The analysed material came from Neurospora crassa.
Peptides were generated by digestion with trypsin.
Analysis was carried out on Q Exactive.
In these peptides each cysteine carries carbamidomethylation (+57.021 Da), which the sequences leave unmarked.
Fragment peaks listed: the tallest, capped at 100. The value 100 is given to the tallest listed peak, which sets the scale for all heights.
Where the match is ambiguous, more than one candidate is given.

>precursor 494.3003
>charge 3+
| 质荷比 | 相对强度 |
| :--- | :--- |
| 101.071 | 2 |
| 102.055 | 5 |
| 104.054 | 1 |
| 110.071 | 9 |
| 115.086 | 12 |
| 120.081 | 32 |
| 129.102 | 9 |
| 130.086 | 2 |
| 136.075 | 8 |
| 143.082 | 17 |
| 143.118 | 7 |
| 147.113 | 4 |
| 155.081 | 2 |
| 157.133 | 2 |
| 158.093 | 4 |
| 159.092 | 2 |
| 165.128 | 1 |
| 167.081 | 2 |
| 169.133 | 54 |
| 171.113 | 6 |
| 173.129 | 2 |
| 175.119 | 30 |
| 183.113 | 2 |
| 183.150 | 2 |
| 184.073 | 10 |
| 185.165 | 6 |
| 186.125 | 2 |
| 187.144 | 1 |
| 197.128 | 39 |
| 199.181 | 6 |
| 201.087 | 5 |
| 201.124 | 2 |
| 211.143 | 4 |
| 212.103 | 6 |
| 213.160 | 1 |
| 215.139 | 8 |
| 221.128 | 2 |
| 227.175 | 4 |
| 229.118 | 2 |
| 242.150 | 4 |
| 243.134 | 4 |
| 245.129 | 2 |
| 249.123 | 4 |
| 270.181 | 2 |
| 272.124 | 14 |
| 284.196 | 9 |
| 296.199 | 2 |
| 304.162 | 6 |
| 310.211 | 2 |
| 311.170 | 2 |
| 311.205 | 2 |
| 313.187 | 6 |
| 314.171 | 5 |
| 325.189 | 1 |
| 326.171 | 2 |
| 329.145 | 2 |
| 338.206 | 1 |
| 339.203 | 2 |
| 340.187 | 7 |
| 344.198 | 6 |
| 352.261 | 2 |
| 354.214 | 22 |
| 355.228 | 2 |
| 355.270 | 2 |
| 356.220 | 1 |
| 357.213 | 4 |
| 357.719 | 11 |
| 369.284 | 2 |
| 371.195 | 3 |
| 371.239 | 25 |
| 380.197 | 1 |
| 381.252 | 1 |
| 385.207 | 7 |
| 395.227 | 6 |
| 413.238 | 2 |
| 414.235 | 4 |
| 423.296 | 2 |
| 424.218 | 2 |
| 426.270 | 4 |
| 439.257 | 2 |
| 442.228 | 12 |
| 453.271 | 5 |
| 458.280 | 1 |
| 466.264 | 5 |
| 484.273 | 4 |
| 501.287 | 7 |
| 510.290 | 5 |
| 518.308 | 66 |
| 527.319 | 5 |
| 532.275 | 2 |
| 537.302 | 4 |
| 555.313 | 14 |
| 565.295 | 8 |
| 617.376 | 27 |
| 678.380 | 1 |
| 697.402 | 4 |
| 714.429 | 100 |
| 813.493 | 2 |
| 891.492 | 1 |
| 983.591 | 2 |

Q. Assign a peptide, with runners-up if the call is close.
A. AAEILGLVPVFPVR [0.99]

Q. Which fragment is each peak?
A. 102.055 is E immonium, 115.086 is a2, 120.081 is F immonium, 143.082 is b2, 143.118 is internal LG-CO, 158.093 is y1-NH3, 169.133 is internal VP-CO, 171.113 is internal LG, 175.119 is y1, 185.165 is internal LV-CO, 186.125 is y3(2+), 197.128 is internal VP, 199.181 is internal IL-CO, 201.087 is internal AE, 213.160 is internal LV, 215.139 is internal EI-CO, 227.175 is internal IL, 243.134 is internal EI, 245.129 is internal FP, 270.181 is internal GLV, 272.124 is b3, 284.196 is internal ILG, 296.199 is internal VPV, 310.211 is internal LVP, 314.171 is internal AEI, 338.206 is internal EIL-H2O, 344.198 is internal PVF, 354.214 is y3-NH3, 356.220 is internal EIL, 357.213 is a4, 357.719 is y6(2+), 371.239 is y3, 385.207 is b4, 413.238 is internal EILG, 501.287 is y4-NH3, 518.308 is y4, 527.319 is a6, 537.302 is b6-H2O, 555.313 is b6, 617.376 is y5, 697.402 is y6-NH3, 714.429 is y6, 813.493 is y7, 983.591 is y9

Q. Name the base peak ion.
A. Peak m/z 714.429 -> y6: the last 6 residues (PVFPVR), charge 1+.

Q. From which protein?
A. GTP-binding protein (NCU06659, Q1K6M3), residues 331 to 344.

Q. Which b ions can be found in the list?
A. b2, b3, b4 and b6.